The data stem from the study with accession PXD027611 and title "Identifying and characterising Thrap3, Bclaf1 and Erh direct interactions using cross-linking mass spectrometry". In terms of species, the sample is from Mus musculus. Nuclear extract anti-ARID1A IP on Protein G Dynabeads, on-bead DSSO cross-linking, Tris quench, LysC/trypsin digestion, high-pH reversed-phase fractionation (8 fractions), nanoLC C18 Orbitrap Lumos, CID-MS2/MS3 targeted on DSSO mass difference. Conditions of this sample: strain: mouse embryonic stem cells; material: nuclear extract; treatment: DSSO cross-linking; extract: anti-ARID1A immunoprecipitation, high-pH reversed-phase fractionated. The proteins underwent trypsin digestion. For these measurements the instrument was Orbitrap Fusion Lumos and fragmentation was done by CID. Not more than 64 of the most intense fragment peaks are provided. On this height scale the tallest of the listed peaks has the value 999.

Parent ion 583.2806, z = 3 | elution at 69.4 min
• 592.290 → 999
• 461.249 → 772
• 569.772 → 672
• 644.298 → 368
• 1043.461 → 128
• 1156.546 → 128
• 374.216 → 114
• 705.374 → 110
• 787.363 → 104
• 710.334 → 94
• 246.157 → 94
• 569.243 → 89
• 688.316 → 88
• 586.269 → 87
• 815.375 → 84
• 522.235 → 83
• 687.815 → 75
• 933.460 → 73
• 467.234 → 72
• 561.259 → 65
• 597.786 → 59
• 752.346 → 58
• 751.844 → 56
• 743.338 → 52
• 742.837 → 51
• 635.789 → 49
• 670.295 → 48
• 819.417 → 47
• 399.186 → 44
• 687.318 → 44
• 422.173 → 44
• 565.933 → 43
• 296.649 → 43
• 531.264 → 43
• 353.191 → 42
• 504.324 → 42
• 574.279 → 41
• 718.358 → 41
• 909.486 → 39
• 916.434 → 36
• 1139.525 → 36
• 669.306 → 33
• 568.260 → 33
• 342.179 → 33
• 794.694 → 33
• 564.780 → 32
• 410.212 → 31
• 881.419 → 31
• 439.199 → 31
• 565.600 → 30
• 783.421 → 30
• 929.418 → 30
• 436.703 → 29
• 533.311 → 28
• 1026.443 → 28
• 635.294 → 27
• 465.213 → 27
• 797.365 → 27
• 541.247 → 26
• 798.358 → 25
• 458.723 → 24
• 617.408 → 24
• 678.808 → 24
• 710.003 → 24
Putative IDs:
* QFYFTQGGNLMSQAR	very strong
Theoretical neutral mass: 1746.8148 Da | Precursor error: +3.0 ppm | Matched intensity: 58% | Bonds covered: 10 of 14 | Protein: DCC-interacting protein 13-alpha (Appl1, Q8K3H0) | Protein positions: 300-314 | Neutral mass: 1746.820 Da | Order not fixed by the main ion series: Q1-Y3, A14-R15
Labelled peaks: y2 at 246.157, y5²⁺ at 296.649, int. GGNL at 342.179, y6²⁺ at 353.191, y3 at 374.216, y7²⁺ at 410.212, b3-NH3 at 422.173, b3 at 439.199, y9-NH3²⁺ at 458.723, y4 at 461.249, y9²⁺ at 467.234, y10²⁺ at 531.264, b4-H2O at 568.260, b4-NH3 at 569.243, y5-H2O at 574.279, b4 at 586.269, y5 at 592.290, b5-H2O at 669.306, b5-NH3 at 670.295, b5 at 687.318, y6 at 705.374, b6-H2O at 797.365, b6 at 815.375, y7 at 819.417, y9-NH3 at 916.434, b8 at 929.418, y9 at 933.460, b9-NH3 at 1026.443, b9 at 1043.461, b10-NH3 at 1139.525, b10 at 1156.546